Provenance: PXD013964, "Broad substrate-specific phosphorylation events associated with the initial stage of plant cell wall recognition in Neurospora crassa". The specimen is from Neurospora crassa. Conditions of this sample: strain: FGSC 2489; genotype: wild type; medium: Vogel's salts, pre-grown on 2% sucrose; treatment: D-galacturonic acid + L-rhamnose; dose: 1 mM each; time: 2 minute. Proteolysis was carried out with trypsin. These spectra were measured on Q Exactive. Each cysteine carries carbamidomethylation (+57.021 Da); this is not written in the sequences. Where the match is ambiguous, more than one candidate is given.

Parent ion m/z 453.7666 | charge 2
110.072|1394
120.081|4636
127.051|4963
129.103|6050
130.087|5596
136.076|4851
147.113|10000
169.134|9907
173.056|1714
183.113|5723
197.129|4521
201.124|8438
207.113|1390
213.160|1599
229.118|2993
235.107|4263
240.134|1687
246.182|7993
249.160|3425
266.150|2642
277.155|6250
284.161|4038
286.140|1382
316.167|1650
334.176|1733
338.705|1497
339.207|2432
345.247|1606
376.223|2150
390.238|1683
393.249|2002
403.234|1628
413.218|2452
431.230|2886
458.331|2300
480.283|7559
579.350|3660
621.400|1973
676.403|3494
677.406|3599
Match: GDLYLVVK, probability 0.99
Calculated mass: 905.5222 Da
Matched intensity: 32%
Backbone bonds with an ion: 6 of 7
Protein: Chaperone dnaJ (NCU00465, U9WH18)
Protein's organism: Neurospora crassa
Neutral mass: 905.519 Da
Residues the ladder does not order: G1-D2
Assignments:
110.072|1394 (?)
120.081|4636 (?)
127.051|4963 (?)
129.103|6050 (y(1)-H2O)
130.087|5596 (y(1)-NH3)
136.076|4851 (imm(Y))
147.113|10000 (y(1))
169.134|9907 (?)
173.056|1714 (b(2))
183.113|5723 (?)
197.129|4521 (?)
201.124|8438 (?)
207.113|1390 (?)
213.160|1599 (?)
229.118|2993 (?)
235.107|4263 (?)
240.134|1687 (?)
246.182|7993 (y(2))
249.160|3425 (?)
266.150|2642 (?)
277.155|6250 (?)
284.161|4038 (?)
286.140|1382 (b(3))
316.167|1650 (?)
334.176|1733 (?)
338.705|1497 (?)
339.207|2432 (?)
345.247|1606 (y(3))
376.223|2150 (int(YLV))
390.238|1683 (int(LYL))
393.249|2002 (?)
403.234|1628 (?)
413.218|2452 (?)
431.230|2886 (?)
458.331|2300 (y(4))
480.283|7559 (?)
579.350|3660 (?)
621.400|1973 (y(5))
676.403|3494 (?)
677.406|3599 (?)